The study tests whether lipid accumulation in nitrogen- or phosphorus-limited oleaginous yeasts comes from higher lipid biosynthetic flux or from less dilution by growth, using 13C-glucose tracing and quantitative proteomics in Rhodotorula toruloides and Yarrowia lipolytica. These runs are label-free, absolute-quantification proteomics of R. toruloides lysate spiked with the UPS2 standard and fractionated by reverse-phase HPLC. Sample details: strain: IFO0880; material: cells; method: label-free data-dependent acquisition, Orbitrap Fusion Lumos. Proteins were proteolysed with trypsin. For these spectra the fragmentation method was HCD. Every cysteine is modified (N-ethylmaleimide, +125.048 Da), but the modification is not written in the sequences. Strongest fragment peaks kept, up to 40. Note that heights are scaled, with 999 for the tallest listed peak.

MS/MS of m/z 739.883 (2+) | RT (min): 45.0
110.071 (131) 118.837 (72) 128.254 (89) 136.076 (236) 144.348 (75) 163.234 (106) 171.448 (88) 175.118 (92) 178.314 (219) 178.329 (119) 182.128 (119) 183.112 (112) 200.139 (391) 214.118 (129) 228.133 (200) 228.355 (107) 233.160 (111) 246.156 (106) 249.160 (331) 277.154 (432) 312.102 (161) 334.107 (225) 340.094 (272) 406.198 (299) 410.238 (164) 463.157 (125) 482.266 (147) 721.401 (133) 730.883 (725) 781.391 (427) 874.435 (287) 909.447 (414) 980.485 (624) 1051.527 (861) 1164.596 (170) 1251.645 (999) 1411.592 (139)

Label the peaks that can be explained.
136.076 (imm. Y), 175.118 (y1), 200.139 (a2), 228.133 (b2), 246.156 (y2), 410.238 (b4-H2O), 482.266 (b5-NH3), 730.883 (parent-H2O++), 781.391 (y7), 909.447 (y8), 980.485 (y9), 1051.527 (y10), 1164.596 (y11), 1251.645 (y12)

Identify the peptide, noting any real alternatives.
QVSIAAQAETAYAR (99%)